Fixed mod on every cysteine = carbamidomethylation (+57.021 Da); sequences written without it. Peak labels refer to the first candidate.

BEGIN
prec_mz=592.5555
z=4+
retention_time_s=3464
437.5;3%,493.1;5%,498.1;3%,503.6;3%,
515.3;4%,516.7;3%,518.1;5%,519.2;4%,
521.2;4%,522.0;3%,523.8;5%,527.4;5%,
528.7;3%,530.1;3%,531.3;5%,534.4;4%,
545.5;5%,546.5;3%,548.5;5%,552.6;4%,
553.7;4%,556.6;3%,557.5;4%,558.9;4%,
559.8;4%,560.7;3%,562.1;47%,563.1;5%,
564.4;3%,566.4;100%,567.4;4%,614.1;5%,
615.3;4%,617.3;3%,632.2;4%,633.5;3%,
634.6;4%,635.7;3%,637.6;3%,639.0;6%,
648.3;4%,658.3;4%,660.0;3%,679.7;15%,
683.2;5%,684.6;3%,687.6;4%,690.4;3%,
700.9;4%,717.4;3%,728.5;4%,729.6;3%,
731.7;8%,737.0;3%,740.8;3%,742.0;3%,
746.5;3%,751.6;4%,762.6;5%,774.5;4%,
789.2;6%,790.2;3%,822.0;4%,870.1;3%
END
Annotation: 518.1 -> b5, 566.4 -> b11++
Peptide call: LVASM(+15.99)PLFANADPNFVTAMLTK (60%) / anything else (40%)
Precursor neutral mass: 2366.193 Da

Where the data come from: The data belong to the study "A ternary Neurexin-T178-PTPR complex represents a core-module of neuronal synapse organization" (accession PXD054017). Species listed for the study: Mus musculus and Rattus norvegicus. Proteins were subjected to digestion with trypsin. Fragmentation was carried out by CID. MS2 resolution: low (0.5 m/z tolerance).